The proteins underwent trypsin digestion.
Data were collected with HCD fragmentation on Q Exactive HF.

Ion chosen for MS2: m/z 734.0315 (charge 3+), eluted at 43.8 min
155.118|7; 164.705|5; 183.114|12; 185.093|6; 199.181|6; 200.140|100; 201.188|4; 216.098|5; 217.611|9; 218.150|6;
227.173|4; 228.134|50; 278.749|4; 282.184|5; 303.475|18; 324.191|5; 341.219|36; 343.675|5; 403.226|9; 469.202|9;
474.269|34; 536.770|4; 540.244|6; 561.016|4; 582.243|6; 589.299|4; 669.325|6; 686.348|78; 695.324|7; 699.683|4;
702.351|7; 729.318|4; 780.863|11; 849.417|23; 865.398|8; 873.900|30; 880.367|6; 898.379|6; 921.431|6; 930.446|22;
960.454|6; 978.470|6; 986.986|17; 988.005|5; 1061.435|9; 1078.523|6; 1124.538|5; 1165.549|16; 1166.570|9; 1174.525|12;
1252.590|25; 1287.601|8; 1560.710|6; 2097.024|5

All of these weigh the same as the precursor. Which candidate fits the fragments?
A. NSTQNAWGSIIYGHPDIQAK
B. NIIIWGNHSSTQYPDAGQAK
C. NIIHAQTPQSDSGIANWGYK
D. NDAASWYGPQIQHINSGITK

B = NIIIWGNHSSTQYPDAGQAK. The b and y ions that match come to 1 for A, 18 for B, 4 for C and 0 for D.

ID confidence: near certain, 99%
Peaks accounted for: y2 218.150, y4 403.226, y5 474.269, y6 589.299, y7 686.348, y7++ 343.675, y8 849.417, y10 1078.523, y11 1165.549, y12 1252.590, y13++ 695.324, y15 1560.710, y15++ 780.863, y16++ 873.900, y17++ 930.446, y18++ 986.986, b2 228.134, b3 341.219, y7-NH3 669.325, y9-NH3 960.454, y16-NH3++ 865.398, y17-H2O++ 921.431, y18-NH3++ 978.470, b3-NH3 324.191, a2 200.140, PDAGQ internal 469.202, PDAGQA internal 540.244